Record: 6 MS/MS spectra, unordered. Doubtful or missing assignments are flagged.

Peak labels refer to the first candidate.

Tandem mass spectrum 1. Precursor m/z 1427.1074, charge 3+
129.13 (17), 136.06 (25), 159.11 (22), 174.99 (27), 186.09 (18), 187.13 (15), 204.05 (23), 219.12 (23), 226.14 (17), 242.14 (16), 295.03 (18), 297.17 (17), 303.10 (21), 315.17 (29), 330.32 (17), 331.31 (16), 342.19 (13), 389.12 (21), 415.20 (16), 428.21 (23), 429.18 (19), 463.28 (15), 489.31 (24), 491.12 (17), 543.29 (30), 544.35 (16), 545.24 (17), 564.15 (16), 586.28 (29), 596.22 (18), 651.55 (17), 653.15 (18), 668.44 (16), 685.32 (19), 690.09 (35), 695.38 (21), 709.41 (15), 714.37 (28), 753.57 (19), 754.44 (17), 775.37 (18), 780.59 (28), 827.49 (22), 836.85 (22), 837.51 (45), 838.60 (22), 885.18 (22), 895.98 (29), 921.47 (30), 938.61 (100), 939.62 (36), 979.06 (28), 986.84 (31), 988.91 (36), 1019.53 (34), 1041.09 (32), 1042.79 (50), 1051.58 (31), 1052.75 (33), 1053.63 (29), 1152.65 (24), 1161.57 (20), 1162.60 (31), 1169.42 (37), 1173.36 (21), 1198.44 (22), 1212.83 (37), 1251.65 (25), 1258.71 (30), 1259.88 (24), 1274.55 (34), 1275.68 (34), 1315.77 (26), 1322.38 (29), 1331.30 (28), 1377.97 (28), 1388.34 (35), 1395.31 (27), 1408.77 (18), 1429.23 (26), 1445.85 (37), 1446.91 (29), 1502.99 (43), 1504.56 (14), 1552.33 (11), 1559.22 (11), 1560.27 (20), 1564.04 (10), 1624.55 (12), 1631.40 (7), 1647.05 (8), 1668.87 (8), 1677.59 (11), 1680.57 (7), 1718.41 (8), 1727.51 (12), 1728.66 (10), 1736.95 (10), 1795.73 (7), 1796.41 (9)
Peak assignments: {"b2+": 186.09, "b3+": 315.17, "b4+": 428.21, "y4+": 489.31, "b5+": 543.29, "y6-NH3+": 685.32, "b6+": 690.09, "b9+": 1019.53, "y18++": 1042.79, "b11+": 1161.57, "y10+": 1169.42, "b12+": 1274.55, "b13+ or y24-H2O++": 1388.34, "y25++": 1445.85, "y26++": 1502.99, "y27++": 1559.22, "y15+": 1736.95}
Proposed sequence: GKEIDFDDVAAINPELLQLLPLHPKDNLPLQENVTIQK via the M+1 peak - moderate, 80%; alternatively GKEIDFDDVAAIN[+0.9840]PELLQLLPLHPKDNLPLQENVTIQK - very weak, 10%
Measured neutral mass: 4278.300 Da (M+1 peak)

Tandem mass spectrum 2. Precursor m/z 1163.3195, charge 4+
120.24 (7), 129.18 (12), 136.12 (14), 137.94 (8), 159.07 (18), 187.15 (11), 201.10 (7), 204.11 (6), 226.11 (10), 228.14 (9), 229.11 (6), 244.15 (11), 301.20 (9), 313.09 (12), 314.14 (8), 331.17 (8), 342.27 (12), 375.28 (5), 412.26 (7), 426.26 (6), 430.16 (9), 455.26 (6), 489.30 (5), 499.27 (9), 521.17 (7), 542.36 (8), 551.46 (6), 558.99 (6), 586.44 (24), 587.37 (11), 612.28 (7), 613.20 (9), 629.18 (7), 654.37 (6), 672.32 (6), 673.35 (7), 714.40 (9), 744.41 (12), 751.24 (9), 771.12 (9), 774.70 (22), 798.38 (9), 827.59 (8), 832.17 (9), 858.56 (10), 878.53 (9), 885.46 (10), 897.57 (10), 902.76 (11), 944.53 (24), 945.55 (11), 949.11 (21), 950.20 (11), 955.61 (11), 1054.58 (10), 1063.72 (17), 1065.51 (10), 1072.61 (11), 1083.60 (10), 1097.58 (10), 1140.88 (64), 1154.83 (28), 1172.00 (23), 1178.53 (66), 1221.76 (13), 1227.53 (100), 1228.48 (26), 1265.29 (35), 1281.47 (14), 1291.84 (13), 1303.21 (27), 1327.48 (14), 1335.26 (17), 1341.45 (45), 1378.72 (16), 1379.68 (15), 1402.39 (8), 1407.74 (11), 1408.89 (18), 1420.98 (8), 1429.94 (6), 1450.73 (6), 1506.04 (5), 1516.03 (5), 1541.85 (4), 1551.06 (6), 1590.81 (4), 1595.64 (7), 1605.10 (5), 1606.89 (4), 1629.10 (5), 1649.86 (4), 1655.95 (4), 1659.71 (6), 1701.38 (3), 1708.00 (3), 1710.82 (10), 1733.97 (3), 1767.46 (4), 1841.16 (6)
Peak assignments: {"imm F": 120.24, "y1-H2O+": 129.18, "imm Y": 136.12, "a2+": 159.07, "b2+": 187.15, "b3+": 301.20, "b4-H2O+": 412.26, "b4+": 430.16, "a5+": 489.30, "b5-H2O+": 499.27, "y10++": 586.44, "b6-H2O+": 612.28, "b6-NH3+": 613.20, "y5+": 673.35, "y6+ or b7+": 744.41, "b8+": 858.56, "y23+++": 885.46, "y8+": 944.53, "y8+ isotope": 945.55, "y18++": 1063.72, "y29+++": 1140.88, "y30+++": 1178.53, "y31+++": 1227.53, "y32+++": 1265.29, "y33+++": 1303.21, "y23++": 1327.48, "y34+++": 1341.45, "y35+++": 1378.72, "y36+++": 1407.74, "b14+": 1590.81, "y27++": 1595.64, "y28++": 1659.71, "y29-H2O++": 1701.38}
Proposed sequence: SVNESLNNLFITEEDYQALRTSIDAYDN[+0.9840]FDNISLAQRLEK - very weak, 35%; alternatively SVNESLNNLFITEEDYQ[+0.9840]ALRTSIDAYDNFDNISLAQRLEK - very weak, 30%
Measured neutral mass: 4649.249 Da

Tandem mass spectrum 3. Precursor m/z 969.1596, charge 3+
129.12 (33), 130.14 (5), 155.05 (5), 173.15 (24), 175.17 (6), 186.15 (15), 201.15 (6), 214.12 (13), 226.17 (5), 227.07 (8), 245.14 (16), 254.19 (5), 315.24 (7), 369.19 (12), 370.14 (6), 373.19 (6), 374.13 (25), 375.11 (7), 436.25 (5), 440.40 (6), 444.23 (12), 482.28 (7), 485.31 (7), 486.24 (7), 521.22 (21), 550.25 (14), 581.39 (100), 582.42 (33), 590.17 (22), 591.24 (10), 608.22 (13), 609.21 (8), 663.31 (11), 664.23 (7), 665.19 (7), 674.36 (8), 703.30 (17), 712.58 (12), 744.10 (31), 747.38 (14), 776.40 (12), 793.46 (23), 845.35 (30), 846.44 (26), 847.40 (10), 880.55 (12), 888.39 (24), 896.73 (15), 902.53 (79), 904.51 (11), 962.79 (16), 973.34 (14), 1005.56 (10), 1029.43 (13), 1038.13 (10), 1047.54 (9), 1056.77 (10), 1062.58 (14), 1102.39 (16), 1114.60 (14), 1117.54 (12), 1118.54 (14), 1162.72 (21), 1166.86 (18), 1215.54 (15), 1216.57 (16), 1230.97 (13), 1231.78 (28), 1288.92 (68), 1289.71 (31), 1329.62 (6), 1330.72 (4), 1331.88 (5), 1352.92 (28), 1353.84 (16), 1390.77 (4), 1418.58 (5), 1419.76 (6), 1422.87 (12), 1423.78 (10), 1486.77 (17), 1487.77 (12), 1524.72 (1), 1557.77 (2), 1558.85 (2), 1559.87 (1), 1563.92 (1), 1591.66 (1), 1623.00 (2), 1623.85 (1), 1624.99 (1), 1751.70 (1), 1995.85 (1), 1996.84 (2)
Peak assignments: {"a2+": 173.15, "y1+": 175.17, "y3++": 186.15, "b2+": 201.15, "b4+": 444.23, "y5+": 581.39, "y5+ isotope": 582.42, "a6+": 674.36, "y13-H2O++": 712.58, "y7-NH3+": 776.40, "y7+": 793.46, "y8+": 880.55, "y23+++": 902.53, "prec-H2O+++": 962.79, "y17++": 973.34, "b18-H2O++": 1047.54, "b18++": 1056.77, "y19++": 1102.39, "y10+": 1114.60, "b20++": 1162.72, "y20++": 1166.86, "y21++": 1230.97, "y22++": 1288.92, "y23++": 1352.92}
Proposed sequence: SIKDEEEETVFREVVSFSPDPLPVR via the M+1 peak - very strong, 99%
Measured neutral mass: 2904.457 Da (M+1 peak)

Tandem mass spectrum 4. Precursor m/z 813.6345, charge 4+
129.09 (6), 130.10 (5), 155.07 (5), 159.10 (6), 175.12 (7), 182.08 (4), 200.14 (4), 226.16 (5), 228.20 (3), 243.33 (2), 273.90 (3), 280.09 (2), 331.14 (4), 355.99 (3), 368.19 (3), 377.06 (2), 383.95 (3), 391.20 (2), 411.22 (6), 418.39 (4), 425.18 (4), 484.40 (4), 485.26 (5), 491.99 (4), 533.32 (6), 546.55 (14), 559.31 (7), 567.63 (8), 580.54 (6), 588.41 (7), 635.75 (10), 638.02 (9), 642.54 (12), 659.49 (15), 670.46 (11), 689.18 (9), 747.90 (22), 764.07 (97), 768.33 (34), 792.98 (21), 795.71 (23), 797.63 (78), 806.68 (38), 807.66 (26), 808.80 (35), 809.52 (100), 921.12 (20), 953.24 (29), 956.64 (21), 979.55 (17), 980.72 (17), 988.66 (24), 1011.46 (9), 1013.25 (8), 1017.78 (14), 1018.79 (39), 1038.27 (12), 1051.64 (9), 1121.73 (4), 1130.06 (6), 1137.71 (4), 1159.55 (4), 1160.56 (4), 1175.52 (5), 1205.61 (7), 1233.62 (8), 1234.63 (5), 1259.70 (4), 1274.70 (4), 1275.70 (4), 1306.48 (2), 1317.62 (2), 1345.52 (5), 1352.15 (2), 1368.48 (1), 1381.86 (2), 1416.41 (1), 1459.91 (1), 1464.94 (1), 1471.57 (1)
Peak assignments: -
Proposed sequence: none found
Measured neutral mass: 3250.509 Da

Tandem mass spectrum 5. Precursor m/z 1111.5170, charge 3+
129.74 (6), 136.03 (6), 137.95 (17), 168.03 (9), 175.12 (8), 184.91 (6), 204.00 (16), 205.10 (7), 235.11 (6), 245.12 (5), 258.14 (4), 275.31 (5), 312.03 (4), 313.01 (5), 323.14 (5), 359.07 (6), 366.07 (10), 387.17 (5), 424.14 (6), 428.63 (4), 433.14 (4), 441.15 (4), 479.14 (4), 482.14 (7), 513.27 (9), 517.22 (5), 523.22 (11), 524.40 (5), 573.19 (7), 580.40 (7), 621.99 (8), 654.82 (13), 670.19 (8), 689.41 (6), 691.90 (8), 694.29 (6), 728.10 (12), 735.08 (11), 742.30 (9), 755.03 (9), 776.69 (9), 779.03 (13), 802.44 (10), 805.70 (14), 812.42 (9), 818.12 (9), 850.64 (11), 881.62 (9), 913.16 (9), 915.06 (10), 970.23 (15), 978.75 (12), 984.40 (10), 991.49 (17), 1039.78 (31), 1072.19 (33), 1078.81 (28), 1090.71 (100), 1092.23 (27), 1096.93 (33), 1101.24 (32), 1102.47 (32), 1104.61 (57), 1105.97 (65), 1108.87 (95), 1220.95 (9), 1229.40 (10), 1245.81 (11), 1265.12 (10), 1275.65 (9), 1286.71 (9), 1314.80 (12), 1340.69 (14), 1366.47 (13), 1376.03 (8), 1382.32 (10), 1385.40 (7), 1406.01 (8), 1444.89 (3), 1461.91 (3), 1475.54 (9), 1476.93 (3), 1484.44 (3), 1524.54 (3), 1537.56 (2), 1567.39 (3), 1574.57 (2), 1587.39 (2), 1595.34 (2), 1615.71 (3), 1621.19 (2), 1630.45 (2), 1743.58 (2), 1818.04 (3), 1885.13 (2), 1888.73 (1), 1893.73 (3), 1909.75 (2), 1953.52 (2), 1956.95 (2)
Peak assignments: {"y2+": 204.00, "y8++": 424.14, "b5+": 523.22, "b6+": 580.40, "b12++": 654.82, "b7+": 694.29, "y13++": 728.10, "y7-H2O+": 742.30, "y14++": 776.69, "y15-H2O++": 818.12, "b16-H2O++": 881.62, "b19++": 1039.78, "y22++": 1275.65, "y24++": 1376.03, "y26++": 1461.91, "y29++": 1630.45, "y17+": 1893.73}
Proposed sequence: AAEHNGNSERIEEIKTPDSFEESQGEEIGK via the M+2 peak - very strong, 98%
Measured neutral mass: 3331.529 Da (M+2 peak)

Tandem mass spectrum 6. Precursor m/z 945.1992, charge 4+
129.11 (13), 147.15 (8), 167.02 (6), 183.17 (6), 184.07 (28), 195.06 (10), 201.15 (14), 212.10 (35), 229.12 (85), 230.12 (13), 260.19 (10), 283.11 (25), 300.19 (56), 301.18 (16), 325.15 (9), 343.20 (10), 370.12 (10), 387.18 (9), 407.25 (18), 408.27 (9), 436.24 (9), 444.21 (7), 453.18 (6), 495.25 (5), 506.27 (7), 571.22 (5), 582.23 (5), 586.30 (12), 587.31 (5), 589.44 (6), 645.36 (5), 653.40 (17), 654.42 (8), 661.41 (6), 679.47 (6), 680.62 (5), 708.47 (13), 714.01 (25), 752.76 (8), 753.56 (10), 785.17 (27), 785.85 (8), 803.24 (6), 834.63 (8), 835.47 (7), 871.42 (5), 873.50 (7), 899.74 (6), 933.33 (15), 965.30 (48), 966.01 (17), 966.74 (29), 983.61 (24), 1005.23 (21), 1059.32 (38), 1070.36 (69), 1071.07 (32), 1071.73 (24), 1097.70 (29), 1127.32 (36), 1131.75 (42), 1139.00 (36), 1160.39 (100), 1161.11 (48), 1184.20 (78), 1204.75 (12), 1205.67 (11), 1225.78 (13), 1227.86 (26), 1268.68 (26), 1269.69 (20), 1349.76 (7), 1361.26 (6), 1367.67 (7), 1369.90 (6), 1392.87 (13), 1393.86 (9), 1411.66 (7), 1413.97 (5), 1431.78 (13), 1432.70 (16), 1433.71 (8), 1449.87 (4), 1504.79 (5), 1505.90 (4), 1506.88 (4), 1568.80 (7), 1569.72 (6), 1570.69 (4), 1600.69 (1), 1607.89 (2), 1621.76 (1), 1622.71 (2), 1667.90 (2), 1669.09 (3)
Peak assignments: {"y1-H2O+": 129.11, "y1+": 147.15, "a2+": 201.15, "b2-NH3+": 212.10, "b2+": 229.12, "y2+": 260.19, "b3-NH3+": 283.11, "b3+": 300.19, "b4-NH3+": 370.12, "b4+": 387.18, "y3+": 407.25, "y4+": 506.27, "b6-NH3+": 586.30, "b6-NH3+ isotope": 587.31, "y5+": 653.40, "y5+ isotope": 654.42, "y19+++": 714.01, "y13++": 785.17, "y14++": 834.63, "y17++": 965.30, "b27+++": 966.01, "y8+": 983.61, "y28+++": 1059.32, "y19++": 1070.36, "y20++": 1127.32, "y11+": 1268.68, "y11+ isotope": 1269.69, "b13+": 1411.66, "y12+": 1431.78, "y13+": 1568.80, "y13+ isotope": 1569.72, "y14+": 1667.90}
Proposed sequence: NNASTDYDLSDKSINPLGGFVHYGEVTNDFVM[+15.9949]LK via the M+1 peak - weak, 40%; alternatively NNASTDYDLSDKSIN[+0.9840]PLGGFVHYGEVTNDFVM[+15.9949]LK - very weak, 35%
Measured neutral mass: 3776.768 Da (M+1 peak)

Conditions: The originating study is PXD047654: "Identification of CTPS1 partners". The sample material stems from Homo sapiens. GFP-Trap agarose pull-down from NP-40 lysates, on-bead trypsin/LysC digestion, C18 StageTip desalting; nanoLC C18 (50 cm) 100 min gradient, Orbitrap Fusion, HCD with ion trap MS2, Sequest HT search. The proteins were cleaved with trypsin. MS/MS on Orbitrap Fusion, fragmentation by HCD. Fragment m/z values are accurate only to about 0.5.